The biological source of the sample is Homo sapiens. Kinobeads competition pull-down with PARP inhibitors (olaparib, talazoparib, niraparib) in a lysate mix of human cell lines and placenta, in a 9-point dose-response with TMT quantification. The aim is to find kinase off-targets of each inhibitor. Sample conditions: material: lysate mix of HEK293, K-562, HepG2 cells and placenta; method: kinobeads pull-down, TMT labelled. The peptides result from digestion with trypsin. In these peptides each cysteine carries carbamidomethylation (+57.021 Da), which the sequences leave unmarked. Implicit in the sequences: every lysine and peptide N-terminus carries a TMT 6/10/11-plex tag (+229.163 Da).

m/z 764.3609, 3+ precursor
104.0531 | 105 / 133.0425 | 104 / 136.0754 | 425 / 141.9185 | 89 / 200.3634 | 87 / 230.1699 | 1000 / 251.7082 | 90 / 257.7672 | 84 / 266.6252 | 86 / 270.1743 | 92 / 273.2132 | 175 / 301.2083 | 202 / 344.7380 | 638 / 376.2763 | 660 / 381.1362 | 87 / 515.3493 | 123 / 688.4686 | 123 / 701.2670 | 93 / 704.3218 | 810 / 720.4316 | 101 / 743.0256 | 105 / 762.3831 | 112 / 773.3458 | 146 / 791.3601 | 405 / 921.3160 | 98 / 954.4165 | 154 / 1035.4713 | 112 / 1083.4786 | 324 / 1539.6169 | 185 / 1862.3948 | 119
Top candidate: ACGADSYEM(ox)EEDGVRK, very likely, 90%
Modified residues: oxidation on M9
Chemical formula: C88[13C]8H153N23[15N]2O35S2
Precursor error: -0.1 ppm
Share of listed intensity explained: 82%
Bond coverage: 7 of 15
Order not fixed by the main ion series: C2-D5, M9-D12, G13-R15
Assignments:
* 104.0531 = immonium M
* 133.0425 = immonium C(cam)
* 136.0754 = immonium Y
* 230.1699 = intact tag
* 273.2132 = a1
* 301.2083 = b1
* 344.7380 = y4^2
* 376.2763 = y1
* 515.3493 = y2-17
* 688.4686 = y4
* 704.3218 = b5
* 743.0256 = prec-64^3
* 773.3458 = b6-18
* 791.3601 = b6
* 954.4165 = b7
* 1083.4786 = b8
* 1539.6169 = b12-64